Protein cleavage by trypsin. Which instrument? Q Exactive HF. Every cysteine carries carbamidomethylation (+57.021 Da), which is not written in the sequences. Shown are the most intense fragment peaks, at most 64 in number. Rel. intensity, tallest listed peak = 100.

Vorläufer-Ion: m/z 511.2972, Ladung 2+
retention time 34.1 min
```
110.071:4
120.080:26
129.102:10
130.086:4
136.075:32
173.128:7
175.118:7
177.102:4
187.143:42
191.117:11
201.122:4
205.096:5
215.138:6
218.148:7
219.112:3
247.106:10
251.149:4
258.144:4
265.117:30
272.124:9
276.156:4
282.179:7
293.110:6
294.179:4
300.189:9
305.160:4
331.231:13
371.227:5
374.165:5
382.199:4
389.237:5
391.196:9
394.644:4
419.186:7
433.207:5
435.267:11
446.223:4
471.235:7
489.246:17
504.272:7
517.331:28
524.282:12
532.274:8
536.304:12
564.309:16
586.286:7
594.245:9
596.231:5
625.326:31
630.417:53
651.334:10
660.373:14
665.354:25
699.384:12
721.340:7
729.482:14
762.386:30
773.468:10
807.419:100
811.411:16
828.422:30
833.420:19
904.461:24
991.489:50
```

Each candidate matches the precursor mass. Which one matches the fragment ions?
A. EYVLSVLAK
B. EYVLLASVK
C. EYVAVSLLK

Candidate A. Number of matched b and y ions: 6 for A, 4 for B and 3 for C.

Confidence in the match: confident, 99%
Explained peaks: {"y6": 630.417, "imm. Y": 136.075, "a2": 265.117, "y5": 517.331, "y7": 729.482, "y3": 331.231, "y1-H2O": 129.102, "VLS internal": 300.189, "VLS-H2O internal": 282.179, "y2": 218.148, "b2": 293.110, "b3-H2O": 374.165, "SVLA internal": 371.227, "y2-NH3": 201.122, "y1-NH3": 130.086}